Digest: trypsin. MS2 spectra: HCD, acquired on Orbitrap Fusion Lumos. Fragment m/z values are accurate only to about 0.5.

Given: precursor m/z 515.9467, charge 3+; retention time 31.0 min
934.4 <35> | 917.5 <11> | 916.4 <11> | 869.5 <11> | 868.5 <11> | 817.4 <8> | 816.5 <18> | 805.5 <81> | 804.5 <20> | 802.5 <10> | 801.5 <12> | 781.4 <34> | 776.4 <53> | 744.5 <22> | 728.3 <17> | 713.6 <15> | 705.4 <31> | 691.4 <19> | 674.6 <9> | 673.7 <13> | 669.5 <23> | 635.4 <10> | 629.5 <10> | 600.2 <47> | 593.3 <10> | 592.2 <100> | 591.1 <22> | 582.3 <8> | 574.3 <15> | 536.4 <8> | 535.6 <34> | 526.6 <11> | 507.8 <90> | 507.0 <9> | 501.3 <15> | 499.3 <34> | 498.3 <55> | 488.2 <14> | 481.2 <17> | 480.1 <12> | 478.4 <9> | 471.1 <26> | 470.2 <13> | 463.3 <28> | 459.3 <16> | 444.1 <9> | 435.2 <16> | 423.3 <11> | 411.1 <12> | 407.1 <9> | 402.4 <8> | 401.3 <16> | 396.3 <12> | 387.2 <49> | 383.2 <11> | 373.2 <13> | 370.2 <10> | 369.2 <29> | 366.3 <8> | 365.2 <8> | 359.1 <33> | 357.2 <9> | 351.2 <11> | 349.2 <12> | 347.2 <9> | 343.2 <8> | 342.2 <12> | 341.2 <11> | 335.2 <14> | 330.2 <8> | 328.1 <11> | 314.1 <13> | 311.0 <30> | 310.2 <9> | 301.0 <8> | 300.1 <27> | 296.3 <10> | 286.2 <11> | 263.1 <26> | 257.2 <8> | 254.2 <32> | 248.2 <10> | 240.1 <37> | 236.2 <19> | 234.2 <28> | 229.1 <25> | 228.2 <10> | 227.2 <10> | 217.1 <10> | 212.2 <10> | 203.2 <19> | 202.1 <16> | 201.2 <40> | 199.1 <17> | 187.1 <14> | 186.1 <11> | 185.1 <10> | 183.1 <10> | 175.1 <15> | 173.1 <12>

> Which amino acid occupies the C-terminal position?
It is arginine (R).

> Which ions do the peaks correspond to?
175.1 -> y1, 373.2 -> y3, 501.3 -> y4, 713.6 -> y6, 869.5 -> y8, 471.1 -> y9 2+, 535.6 -> y10 2+, 673.7 -> y12 2+, 201.2 -> b2, 173.1 -> a2, 600.2 -> y11 2+ or y5

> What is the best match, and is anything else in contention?
EAFEEAGVLVKPTR
Match confidence: 99%

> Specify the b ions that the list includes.
b2.

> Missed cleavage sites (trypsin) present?
Missed sites: 0.

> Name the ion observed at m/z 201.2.
mz=201.2; ion=b2; description=the first 2 residues (EA), charge 1+